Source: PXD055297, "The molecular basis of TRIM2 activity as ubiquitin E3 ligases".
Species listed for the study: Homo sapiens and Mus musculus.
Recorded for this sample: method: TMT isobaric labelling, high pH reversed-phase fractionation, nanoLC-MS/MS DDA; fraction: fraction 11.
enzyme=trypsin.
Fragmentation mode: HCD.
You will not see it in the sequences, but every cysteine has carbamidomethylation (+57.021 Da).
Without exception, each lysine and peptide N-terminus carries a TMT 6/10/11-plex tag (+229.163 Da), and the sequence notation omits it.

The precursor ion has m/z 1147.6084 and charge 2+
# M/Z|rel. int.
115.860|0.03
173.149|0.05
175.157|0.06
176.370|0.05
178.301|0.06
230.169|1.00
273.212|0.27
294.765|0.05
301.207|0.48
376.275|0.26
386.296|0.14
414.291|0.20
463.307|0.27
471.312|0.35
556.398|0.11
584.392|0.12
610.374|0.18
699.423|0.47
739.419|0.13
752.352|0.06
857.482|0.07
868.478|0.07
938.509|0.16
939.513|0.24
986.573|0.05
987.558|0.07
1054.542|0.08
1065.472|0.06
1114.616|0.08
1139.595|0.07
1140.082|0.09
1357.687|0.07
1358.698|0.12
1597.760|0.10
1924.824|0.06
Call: ALGLDTGQQQDAQEFSK (confidence 0.99)
Modified residues: only the fixed ones; Matched intensity: 72%; Bonds covered: 10 of 16; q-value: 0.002; Observed mass: 2293.202 Da
Ions assigned:
230.169 whole tag
301.207 b1
699.423 b5
471.312 b3
273.212 a1
463.307 y2
376.275 y1
414.291 b2
610.374 y3
938.509 y6
386.296 a2
739.419 y4
584.392 b4
556.398 a4